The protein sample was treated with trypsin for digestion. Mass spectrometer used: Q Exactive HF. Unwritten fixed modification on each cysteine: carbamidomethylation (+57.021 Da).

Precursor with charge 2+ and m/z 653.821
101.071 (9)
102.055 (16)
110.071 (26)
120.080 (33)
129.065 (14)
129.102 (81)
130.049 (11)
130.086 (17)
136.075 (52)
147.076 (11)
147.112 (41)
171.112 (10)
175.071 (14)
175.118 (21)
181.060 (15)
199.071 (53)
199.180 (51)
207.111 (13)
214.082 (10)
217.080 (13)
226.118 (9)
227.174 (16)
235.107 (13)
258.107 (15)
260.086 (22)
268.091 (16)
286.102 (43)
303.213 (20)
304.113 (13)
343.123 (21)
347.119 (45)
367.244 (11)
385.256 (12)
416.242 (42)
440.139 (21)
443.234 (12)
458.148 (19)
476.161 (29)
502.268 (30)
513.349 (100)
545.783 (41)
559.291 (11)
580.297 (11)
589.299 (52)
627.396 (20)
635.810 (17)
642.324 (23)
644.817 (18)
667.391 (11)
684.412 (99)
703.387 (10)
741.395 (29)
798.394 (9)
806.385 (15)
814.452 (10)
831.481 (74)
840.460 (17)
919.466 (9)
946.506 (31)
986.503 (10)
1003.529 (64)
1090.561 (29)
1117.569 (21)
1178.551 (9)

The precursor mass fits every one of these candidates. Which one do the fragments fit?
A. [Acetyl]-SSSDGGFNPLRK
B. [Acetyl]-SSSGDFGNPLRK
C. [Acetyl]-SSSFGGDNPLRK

(B)
b and y ions matched to peaks: 15 for A, 17 for B and 12 for C.

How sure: very strong, 99%
Annotated peaks: 147.112 is y(1); 303.213 is y(2); 513.349 is y(4); 627.396 is y(5); 684.412 is y(6); 831.481 is y(7); 416.242 is y(7)++; 946.506 is y(8); 1003.529 is y(9); 502.268 is y(9)++; 1090.561 is y(10); 545.783 is y(10)++; 589.299 is y(11)++; 130.049 is b(1); 217.080 is b(2); 304.113 is b(3); 476.161 is b(5); 129.102 is y(1)-H2O; 130.086 is y(1)-NH3; 667.391 is y(6)-NH3; 814.452 is y(7)-NH3; 986.503 is y(9)-NH3; 580.297 is y(11)-H2O++; 199.071 is b(2)-H2O; 286.102 is b(3)-H2O; 343.123 is b(4)-H2O; 458.148 is b(5)-H2O; 102.055 is a(1); 644.817 is p-H2O++; 147.076 is internal-SS-CO; 175.071 is internal-SS; 260.086 is internal-SGD; 347.119 is internal-SSGD; 367.244 is internal-PLR; 120.080 is imm. F
Another precursor seems to contribute: KGEPVMVVPTISDEEAKK [z=3] - 642.324 is b(6); 741.395 is b(7); 806.385 is y(7); 840.460 is b(8); 919.466 is y(8); 1117.569 is y(10)